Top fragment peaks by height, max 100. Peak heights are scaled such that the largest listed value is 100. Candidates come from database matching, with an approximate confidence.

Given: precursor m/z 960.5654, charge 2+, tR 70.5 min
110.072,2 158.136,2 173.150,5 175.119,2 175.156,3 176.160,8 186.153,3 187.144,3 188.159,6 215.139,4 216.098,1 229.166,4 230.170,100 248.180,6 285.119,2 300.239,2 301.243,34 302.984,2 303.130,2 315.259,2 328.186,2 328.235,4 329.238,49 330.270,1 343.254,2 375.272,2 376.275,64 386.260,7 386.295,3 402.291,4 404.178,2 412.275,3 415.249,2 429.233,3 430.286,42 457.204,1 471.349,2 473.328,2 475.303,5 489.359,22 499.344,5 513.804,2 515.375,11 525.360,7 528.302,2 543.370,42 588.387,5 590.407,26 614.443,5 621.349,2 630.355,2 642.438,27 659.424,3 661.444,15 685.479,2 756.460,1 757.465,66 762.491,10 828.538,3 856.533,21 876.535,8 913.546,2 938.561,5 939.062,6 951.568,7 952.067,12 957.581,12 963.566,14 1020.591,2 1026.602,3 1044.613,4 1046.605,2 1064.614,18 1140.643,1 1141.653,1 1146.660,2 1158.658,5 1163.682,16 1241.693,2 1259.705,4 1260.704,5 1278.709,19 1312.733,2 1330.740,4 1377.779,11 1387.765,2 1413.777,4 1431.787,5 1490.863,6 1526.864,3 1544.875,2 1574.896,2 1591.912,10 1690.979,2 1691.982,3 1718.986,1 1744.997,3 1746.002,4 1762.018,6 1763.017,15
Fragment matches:
- cleaved tag, 230.17
- b5, 757.47
- y1, 376.28
- b1, 329.24
- b2, 430.29
- b3, 543.37
- a1, 301.24
- b4, 642.44
- y3, 590.41
- y2, 489.36
- b6, 856.53
- y10, 1278.71
- y8, 1064.61
- y9, 1163.68
- y4, 661.44
- y7, 963.57
- b7, 957.58
- precursor-NH3++, 952.07
- a3, 515.38
- y11, 1377.78
- y5, 762.49
- y13, 1591.91
- y6, 876.54
- precursor-H2O++, 951.57
- b3-H2O, 525.36
- y12, 1490.86
- y10-H2O, 1260.70
- b9, 1158.66
- a4, 614.44
- b12, 1431.79
- b10, 1259.71
- TL internal, 215.14
- a2, 402.29
- b12-H2O, 1413.78
- b11, 1330.74
- b8, 1044.61
- b2-H2O, 412.28
- a6, 828.54
- b8-H2O, 1026.60
- TLVD internal, 429.23
- TL-CO internal, 187.14
- b13-H2O, 1526.86
- b11-H2O, 1312.73
- b10-H2O, 1241.69
- y13-NH3, 1574.90
- b13, 1544.88
- y8-H2O, 1046.61
- TSN internal, 303.13
- y2-H2O, 471.35
- TSN-H2O internal, 285.12
- TSNT internal, 404.18
- y9-NH3, 1146.66
- LVD internal, 328.19
- NT internal, 216.10
- b9-H2O iso1, 1141.65
- b9-H2O, 1140.64
Leading candidate: [TMT6plex]-VTLVDVTSNTATIK[TMT6plex]
Match probability: 0.99
Competing matches: n/a
Mods: a TMT 6/10/11-plex tag on the N-terminus and a TMT 6/10/11-plex tag on K14 | Molecular formula: C79[13C]8H152N18[15N]2O27 | Mass error: -9.5 ppm | Matched intensity: 84% | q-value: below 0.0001 | Protein: Titin (TTN, A0A5F5PKC5) | Position in protein: 26192-26205 | Neutral mass: 1919.116 Da

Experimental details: Sampled organism(s): Equus caballus. Recorded for this sample: strain: Warmblood; material: gluteus medius muscle; mixed groups: myofibrillar myopathy and control horses in one TMT10 set; extract: RIPA buffer protein extract, tryptic peptides. Proteolysis: trypsin. The instrument in this experiment was Q Exactive HF.